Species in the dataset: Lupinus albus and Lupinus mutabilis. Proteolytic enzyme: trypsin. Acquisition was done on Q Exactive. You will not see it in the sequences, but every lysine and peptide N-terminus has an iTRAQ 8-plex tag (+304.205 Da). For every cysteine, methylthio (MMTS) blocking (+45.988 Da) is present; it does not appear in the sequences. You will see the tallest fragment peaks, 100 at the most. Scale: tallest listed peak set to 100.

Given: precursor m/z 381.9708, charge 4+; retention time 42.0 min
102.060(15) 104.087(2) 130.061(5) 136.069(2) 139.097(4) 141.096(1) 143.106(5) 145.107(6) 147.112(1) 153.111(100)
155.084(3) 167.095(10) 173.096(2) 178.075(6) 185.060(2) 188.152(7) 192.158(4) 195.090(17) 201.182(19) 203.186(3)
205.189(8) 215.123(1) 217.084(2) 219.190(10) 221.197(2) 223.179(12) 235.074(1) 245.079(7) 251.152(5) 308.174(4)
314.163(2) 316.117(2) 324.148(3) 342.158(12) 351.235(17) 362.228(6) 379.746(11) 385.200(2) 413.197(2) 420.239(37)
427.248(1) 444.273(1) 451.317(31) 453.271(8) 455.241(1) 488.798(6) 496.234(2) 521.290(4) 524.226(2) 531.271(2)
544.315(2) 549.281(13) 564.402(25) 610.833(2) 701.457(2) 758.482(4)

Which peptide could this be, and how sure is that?
DEAFGHLK (99%)

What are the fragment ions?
[(451.317, "y1"), (564.402, "y2"), (701.457, "y3"), (351.235, "y3++"), (758.482, "y4"), (379.746, "y4++"), (488.798, "y6++"), (420.239, "b1"), (549.281, "b2"), (544.315, "y7-H2O++"), (531.271, "b2-H2O"), (521.290, "a2"), (308.174, "int GHL"), (342.158, "int FGH"), (455.241, "int FGHL")]

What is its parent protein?
Lipoxygenase (Lalb_Chr04g0263291, A0A6A4QSI3, Lupinus albus), residues 265 to 272 (other genes whose proteins hold it: 5).

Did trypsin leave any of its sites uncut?
There are none.

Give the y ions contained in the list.
y1, y2, y3, y4 and y6.

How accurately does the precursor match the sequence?
The computed m/z is 381.9712; the error is therefore -1.1 ppm.